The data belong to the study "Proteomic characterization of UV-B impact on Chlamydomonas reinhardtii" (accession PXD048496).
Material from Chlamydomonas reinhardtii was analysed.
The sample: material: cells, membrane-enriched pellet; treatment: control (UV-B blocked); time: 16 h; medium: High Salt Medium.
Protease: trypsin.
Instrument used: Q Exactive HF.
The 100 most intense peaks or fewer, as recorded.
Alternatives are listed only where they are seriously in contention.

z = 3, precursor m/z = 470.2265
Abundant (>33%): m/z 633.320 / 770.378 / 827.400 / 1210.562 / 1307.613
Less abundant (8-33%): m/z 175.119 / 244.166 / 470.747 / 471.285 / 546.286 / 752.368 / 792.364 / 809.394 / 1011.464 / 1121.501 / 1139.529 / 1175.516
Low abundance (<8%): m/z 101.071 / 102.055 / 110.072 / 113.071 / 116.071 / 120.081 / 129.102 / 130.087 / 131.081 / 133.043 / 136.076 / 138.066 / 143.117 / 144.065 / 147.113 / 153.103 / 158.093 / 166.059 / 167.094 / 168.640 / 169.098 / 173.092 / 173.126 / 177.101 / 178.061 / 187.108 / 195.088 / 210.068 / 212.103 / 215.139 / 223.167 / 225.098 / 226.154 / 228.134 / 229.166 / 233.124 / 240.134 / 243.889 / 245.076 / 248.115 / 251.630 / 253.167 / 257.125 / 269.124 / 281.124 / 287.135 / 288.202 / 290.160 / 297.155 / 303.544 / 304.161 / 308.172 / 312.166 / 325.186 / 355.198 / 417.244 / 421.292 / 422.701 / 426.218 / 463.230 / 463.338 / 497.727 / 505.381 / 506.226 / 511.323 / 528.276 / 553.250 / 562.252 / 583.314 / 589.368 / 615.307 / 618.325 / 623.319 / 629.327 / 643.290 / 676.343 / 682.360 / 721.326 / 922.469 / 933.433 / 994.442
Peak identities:
y1	175.12
y2	304.16
y4	623.32
y4²⁺	312.17
y6²⁺	426.22
y7	1011.46
y8	1139.53
y9	1210.56
y10	1307.61
b9²⁺	553.25
y1-NH3	158.09
y2-NH3	287.14
y5-NH3	721.33
y7-NH3	994.44
y7-NH3²⁺	497.73
y8-H2O	1121.50
internal-PAQ	297.16
imm Q	101.07
imm E	102.06
imm C(cam)	133.04
imm Y	136.08
Proposed sequence: TPAQC[+57.0215]LDRYER
Confidence: almost certain, 99%
Next best: none
Calculated monoisotopic mass: 1407.6565 Da; Precursor mass error: +0.8 ppm; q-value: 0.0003; From protein: Uncharacterized protein (CHLRE_03g197350v5, A0A2K3DYR4); Location: 91-101; Protein's organism: Chlamydomonas reinhardtii; Precursor neutral mass: 1407.658 Da; Residues whose order the peaks leave open: L6-D7, R8-Y9